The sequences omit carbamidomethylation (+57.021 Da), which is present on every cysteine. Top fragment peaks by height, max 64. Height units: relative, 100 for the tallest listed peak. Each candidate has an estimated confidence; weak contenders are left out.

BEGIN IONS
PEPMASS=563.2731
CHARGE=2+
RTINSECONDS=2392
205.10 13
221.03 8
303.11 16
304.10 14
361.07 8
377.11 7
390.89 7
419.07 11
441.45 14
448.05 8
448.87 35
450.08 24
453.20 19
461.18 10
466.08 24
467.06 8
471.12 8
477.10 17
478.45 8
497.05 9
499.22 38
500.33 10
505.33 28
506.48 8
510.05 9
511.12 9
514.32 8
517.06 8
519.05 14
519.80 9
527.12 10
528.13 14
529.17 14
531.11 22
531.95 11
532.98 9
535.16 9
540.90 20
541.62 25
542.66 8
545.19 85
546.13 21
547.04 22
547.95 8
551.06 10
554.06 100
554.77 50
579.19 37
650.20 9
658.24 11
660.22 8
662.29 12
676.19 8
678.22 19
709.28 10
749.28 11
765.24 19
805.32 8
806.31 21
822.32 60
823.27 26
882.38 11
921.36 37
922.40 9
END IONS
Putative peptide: GM(+15.99)VGSVLM(+31.99)QR
Chance of being right: 90%
Modifications: oxidation on M2 and dioxidation on M8; Precursor mass error: -0.1 ppm; Cleavages seen: 7 of 9; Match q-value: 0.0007; From protein: Aspartate-semialdehyde dehydrogenase (asd, P0A9R0); Location: 11-20; Protein's organism: Escherichia coli; Residues whose order the peaks leave open: G1-M2, Q9-R10
Marked peaks: 303.11 y2, 466.08 y3, 579.19 y4, 678.22 y5, 765.24 y6, 822.32 y7, 921.36 y8, 461.18 y8²⁺, 205.10 b2, 361.07 b4, 660.22 b7, 448.05 b5 or y3-H2O, 554.06 p-H2O²⁺, 467.06 y3 13C, 922.40 y8 13C

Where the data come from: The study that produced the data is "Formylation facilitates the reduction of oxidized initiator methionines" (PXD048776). The sample comes from Escherichia coli. The study asks how formylation or acetylation of initiator methionines affects their oxidation and their enzymatic reduction by methionine sulfoxide reductases. These two runs appear to be in vitro assays of a formylated MobB N-terminal substrate reduced by MsrA or by MsrB. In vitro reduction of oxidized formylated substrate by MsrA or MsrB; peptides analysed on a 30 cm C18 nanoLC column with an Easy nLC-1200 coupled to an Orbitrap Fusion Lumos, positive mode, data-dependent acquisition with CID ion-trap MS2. The peptides result from digestion with trypsin. Precursor fragmentation: CID. Fragment m/z values are accurate only to about 0.5.